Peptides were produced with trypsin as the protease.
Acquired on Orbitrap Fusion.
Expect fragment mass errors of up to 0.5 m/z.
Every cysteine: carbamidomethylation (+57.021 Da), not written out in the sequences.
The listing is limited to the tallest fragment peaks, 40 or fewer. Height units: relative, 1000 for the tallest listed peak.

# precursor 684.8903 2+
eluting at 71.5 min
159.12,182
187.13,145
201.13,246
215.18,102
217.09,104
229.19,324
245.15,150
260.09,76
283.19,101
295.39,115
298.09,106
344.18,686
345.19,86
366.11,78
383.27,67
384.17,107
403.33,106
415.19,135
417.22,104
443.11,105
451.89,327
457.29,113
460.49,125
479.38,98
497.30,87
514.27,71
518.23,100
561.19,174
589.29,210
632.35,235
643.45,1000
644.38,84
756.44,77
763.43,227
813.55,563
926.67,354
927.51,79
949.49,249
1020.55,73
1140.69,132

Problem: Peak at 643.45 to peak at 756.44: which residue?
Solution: The gap amounts to 112.99; the matching residue is leucine or isoleucine (L/I) at residue mass 113.08.

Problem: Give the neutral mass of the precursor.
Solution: Using (m/z − 1.00728) × 2, the mass is 1367.766 Da.

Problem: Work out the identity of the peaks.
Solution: a2+ (201.13), b2+ (229.19), y2+ (260.09), b3+ (344.18), a4+ (415.19), y4-H2O+ (457.29), y6+ (643.45), y6+ isotope (644.38), y7+ (756.44), y8+ (813.55), y9+ (926.67), y9+ isotope (927.51), y11+ (1140.69)

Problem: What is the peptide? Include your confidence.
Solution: VEDVLGLPANTLK
Reliability: 99%

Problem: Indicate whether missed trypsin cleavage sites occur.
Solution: No site was missed.